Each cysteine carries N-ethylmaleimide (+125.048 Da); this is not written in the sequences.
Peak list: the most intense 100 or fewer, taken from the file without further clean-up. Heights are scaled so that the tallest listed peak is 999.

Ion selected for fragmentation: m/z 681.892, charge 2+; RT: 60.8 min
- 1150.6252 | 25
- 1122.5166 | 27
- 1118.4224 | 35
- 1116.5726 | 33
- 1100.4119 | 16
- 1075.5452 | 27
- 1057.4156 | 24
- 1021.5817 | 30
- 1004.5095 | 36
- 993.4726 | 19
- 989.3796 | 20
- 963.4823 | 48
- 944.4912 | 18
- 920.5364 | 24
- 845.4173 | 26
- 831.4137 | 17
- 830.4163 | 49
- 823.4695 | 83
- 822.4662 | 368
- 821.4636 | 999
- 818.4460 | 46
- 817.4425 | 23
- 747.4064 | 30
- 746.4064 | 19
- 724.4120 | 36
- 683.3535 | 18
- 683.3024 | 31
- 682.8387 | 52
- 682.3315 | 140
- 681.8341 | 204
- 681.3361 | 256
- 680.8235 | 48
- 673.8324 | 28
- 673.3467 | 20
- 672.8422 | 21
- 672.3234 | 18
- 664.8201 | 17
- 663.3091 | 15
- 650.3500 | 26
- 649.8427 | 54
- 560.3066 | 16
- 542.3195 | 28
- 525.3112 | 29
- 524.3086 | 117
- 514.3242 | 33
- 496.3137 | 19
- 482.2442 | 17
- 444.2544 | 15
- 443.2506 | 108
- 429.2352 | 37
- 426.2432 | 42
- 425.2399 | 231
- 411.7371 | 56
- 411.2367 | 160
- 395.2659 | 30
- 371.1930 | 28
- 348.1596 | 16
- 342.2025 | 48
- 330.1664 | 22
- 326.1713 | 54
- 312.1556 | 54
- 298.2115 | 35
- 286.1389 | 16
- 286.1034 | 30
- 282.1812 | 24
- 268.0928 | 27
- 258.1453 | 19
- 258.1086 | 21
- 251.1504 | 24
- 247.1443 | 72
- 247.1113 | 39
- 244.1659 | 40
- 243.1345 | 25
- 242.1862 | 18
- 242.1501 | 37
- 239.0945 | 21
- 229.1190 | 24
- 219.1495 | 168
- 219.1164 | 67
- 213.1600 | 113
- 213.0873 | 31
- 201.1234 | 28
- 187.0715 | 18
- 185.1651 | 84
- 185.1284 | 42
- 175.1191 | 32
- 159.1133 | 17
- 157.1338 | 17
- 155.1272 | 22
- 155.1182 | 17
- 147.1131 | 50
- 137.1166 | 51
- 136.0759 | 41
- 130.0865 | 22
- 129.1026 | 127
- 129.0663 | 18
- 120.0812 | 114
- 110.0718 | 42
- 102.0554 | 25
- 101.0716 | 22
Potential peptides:
1) VIETVPPPQVQR (0.99)
Elemental formula: C61H103N17O18
Calculated mass: 1361.7667 Da
Intensity explained: 49%
Bonds covered: 6 of 11
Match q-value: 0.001
Measured neutral mass: 1361.769 Da
Annotation:
101.0716 → immonium Q
102.0554 → immonium E
175.1191 → y1
185.1651 → a2
201.1234 → TV internal
213.1600 → b2
243.1345 → IE internal
312.1556 → ETV-H2O internal
330.1664 → ETV internal
342.2025 → b3
411.2367 → y7^2
411.7371 → y7^2 13C
425.2399 → b4-H2O
426.2432 → b4-H2O 13C
443.2506 → b4
444.2544 → b4 13C
514.3242 → a5
524.3086 → b5-H2O
525.3112 → b5-H2O 13C
542.3195 → b5
724.4120 → y6
821.4636 → y7
822.4662 → y7 13C
823.4695 → y7 13C2
920.5364 → y8
1021.5817 → y9
1150.6252 → y10

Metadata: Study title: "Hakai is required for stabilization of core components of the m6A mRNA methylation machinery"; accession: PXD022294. The biological material was derived from Drosophila melanogaster. Cleaved with trypsin. Instrument used: Q Exactive Plus. Fragmentation used: HCD.